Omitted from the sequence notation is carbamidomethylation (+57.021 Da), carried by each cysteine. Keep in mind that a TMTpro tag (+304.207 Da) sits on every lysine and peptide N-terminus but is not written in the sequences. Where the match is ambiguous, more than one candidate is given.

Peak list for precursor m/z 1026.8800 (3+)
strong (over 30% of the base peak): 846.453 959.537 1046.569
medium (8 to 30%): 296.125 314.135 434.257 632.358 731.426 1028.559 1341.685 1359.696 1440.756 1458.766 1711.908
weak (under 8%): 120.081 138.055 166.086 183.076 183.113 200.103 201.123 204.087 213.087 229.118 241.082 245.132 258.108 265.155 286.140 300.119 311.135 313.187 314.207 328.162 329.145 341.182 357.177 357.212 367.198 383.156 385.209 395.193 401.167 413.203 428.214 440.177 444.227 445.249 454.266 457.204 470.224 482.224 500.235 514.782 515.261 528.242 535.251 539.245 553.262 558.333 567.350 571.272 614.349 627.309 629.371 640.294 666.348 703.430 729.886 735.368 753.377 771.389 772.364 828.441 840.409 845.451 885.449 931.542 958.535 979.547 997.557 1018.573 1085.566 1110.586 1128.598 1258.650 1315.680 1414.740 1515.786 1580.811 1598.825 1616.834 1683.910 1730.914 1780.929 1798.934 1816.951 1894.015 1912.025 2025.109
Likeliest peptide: EPTVDISPDTVGTLSLIMLAQAQEVF
Confidence: high
Alternatives: nothing close
Modifications: only the fixed ones | Formula: C131[13C]7H225N29[15N]2O45S | Calculated mass: 3077.6167 Da | Precursor error: +0.5 ppm | Intensity explained: 82% | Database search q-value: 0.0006 | Source protein: Programmed cell death 6-interacting protein (Pdcd6ip, Q9QZA2) | Organism: Rattus norvegicus | Cleavage: one end was not made by the enzyme
Peak assignments: 120.08 is imm. F, 166.09 is y1+, 183.11 is int(TV-H2O), 200.10 is int(AQ), 201.12 is int(TV), 213.09 is int(PD), 229.12 is int(DI), 245.13 is int(IM), 258.11 is int(QE), 265.16 is y2+, 296.13 is int(PDT-H2O), 300.12 is int(SPD), 311.14 is int(AQE-H2O), 313.19 is int(LAQ), 314.14 is int(PDT), 314.21 is int(LSL), 328.16 is int(QAQ), 329.15 is int(AQE), 357.18 is int(QEV), 401.17 is int(SPDT), 413.20 is int(PTVD), 428.21 is int(AQEV), 434.26 is b1+, 444.23 is int(MLAQ), 445.25 is int(SLIM), 457.20 is int(QAQE), 470.22 is int(PDTVG), 571.27 is int(PDTVGT), 614.35 is b3-H2O+, 632.36 is b3+, 703.43 is a4+, 731.43 is b4+, 828.44 is b5-H2O+, 846.45 is b5+, 931.54 is a6+, 959.54 is b6+, 1018.57 is a7+, 1028.56 is b7-H2O+, 1046.57 is b7+, 1258.65 is b9+, 1341.69 is b10-H2O+, 1359.70 is b10+, 1440.76 is b11-H2O+, 1458.77 is b11+, 1515.79 is b12+, 1598.83 is b13-H2O+, 1616.83 is b13+, 1711.91 is b14-H2O+, 1798.93 is b15-H2O+, 1816.95 is b15+, 1912.03 is b16-H2O+, 2025.11 is b17-H2O+

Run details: The analysed material came from Rattus norvegicus. Conditions of this sample: material: hippocampus; time: young adult (8 weeks old at start); tmt mix: ethanol gavage and water gavage rats; fraction: 5. Peptides were produced with trypsin as the protease. Acquisition instrument: Q Exactive HF.